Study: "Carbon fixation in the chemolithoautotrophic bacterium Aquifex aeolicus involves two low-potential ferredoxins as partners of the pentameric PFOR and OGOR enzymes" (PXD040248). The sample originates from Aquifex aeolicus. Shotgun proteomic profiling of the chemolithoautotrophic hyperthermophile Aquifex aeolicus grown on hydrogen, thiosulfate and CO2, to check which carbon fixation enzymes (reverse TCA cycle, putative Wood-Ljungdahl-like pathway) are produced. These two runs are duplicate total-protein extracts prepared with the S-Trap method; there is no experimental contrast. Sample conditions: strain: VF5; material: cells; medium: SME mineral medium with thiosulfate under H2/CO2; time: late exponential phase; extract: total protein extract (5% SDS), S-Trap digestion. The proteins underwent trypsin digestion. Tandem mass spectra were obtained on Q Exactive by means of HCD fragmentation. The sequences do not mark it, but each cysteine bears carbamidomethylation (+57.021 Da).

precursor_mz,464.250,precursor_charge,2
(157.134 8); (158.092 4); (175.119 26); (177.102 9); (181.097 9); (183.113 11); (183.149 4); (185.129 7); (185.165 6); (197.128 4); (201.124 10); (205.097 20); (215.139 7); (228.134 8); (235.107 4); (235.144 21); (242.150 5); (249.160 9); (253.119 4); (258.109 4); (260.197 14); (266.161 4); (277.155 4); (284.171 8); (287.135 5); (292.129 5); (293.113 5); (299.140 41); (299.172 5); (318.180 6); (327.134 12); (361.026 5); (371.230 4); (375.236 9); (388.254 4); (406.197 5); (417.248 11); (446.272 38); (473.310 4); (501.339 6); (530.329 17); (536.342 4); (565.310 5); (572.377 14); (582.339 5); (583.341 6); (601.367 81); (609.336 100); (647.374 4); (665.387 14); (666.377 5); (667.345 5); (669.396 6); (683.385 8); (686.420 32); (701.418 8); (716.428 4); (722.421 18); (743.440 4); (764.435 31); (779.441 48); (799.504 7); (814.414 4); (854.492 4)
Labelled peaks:
- y1-NH3, 158.092
- y1, 175.119
- y2-NH3, 287.135
- a2, 299.140
- b2, 327.134
- y3, 417.248
- y4, 530.329
- y5, 601.367
- y6, 764.435
Best hit: YYALLER, probability 98%
Molecular formula: C44H66N10O12
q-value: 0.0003
Protein match: Ketol-acid reductoisomerase (NADP(+)) (ilvC, O67289)
Precursor neutral mass: 926.485 Da